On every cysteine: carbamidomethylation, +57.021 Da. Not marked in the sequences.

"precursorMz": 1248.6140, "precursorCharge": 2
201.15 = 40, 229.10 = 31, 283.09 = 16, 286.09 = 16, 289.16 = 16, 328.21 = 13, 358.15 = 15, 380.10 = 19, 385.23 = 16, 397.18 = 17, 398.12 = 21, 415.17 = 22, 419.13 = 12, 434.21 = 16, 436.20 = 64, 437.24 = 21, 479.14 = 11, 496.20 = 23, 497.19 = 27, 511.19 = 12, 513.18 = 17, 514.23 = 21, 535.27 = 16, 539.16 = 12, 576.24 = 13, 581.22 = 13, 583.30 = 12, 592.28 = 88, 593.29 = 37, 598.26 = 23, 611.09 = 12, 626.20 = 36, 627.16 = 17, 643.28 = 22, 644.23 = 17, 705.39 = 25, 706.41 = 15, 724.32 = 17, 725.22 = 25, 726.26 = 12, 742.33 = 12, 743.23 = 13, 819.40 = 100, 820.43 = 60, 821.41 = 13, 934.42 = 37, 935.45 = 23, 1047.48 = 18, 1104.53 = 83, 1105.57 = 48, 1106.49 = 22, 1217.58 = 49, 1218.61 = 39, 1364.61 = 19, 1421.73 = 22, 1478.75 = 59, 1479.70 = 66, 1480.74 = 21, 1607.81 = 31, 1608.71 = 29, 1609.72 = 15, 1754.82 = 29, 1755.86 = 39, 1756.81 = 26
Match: DIEGNNVFEGGFLGLDNIGVFNR
ID confidence: high, 99%
Monoisotopic mass: 2495.2081 Da
Cleavages seen: 19 of 22
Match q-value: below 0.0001
Source protein: Uncharacterized protein (Tery_1943, Q113X7)
Protein positions: 528-550
Protein's organism: Trichodesmium erythraeum
Measured neutral mass: 2495.213 Da
Order not fixed by the main ion series: D1-I2, N22-R23
Assigned peaks: 289.16 is y2 | 436.20 is y3 | 535.27 is y4 | 592.28 is y5 | 705.39 is y6 | 819.40 is y7 | 934.42 is y8 | 1047.48 is y9 | 1104.53 is y10 | 1217.58 is y11 | 1364.61 is y12 | 1421.73 is y13 | 1478.75 is y14 | 1607.81 is y15 | 1754.82 is y16 | 229.10 is b2 | 358.15 is b3 | 415.17 is b4 | 643.28 is b6 | 742.33 is b7 | 419.13 is y3-NH3 | 397.18 is b4-H2O | 398.12 is b4-NH3 | 511.19 is b5-H2O | 626.20 is b6-NH3 | 724.32 is b7-H2O | 725.22 is b7-NH3 | 201.15 is a2 | 437.24 is y3 M+1 | 593.29 is y5 M+1 | 627.16 is b6-NH3 M+1 | 706.41 is y6 M+1 | 726.26 is b7-NH3 M+1 | 820.43 is y7 M+1 | 935.45 is y8 M+1 | 1105.57 is y10 M+1 | 1218.61 is y11 M+1 | 1479.70 is y14 M+1 | 1608.71 is y15 M+1

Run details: Species: Trichodesmium erythraeum IMS101. Sample conditions: strain: IMS101. Cleavage enzyme: trypsin. The measurements were made on Orbitrap Fusion. MS2 resolution: low (0.5 m/z tolerance).